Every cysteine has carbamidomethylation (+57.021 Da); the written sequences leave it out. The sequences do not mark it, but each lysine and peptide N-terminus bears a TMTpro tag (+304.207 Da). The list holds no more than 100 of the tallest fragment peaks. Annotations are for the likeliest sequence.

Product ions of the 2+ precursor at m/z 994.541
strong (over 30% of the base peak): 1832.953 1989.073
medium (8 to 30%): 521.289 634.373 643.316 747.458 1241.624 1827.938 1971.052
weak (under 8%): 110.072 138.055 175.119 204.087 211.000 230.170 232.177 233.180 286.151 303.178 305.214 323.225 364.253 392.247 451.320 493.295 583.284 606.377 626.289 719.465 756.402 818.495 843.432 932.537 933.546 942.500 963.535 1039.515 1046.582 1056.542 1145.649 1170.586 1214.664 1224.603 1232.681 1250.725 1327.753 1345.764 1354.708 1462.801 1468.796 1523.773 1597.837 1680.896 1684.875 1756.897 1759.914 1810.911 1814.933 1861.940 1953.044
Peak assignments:
| m/z | ion |
|---|---|
| 175.119 | y1 +R |
| 303.178 | y2 +Q |
| 643.316 | y6 |
| 756.402 | y7 +L |
| 843.432 | y8 +S |
| 942.500 | y9 +V |
| 1056.542 | y10 +N |
| 1170.586 | y11 +N |
| 1241.624 | y12 +A |
| 1354.708 | y13 +I |
| 392.247 | b1 +S |
| 521.289 | b2 +E |
| 634.373 | b3 +L |
| 747.458 | b4 +I |
| 818.495 | b5 +A |
| 932.537 | b6 +N |
| 1046.582 | b7 +N |
| 1145.649 | b8 +V |
| 1232.681 | b9 +S |
| 1345.764 | b10 +L |
| 286.151 | y2-NH3 |
| 626.289 | y6-NH3 |
| 1039.515 | y10-NH3 |
| 1224.603 | y12-NH3 |
| 1214.664 | b9-H2O |
| 1327.753 | b10-H2O |
| 364.253 | a1 |
| 493.295 | a2 |
| 606.377 | a3 |
| 719.465 | a4 |
| 305.214 | intact tag |
Likeliest peptide: SELIANNVSLPGGEQR
Confidence: almost certain, 99%
Modified residues: only the fixed ones | Molecular formula: C78[13C]7H143N23[15N]2O29 | Intensity explained: 39% | Backbone bonds with an ion: 12 of 15 | Protein match: Thymopoietin isoform X1 (TMPO, A0A9F2KTE2) | Protein positions: 18-33 | Species: Python bivittatus | Residues whose order the peaks leave open: P11-E14

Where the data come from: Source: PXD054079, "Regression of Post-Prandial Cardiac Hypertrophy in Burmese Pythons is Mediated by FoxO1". This one is from Python bivittatus. Protease used: trypsin. Spectra were acquired on Q Exactive HF-X. Charge deconvolution was applied to those fragments whose charge was readable.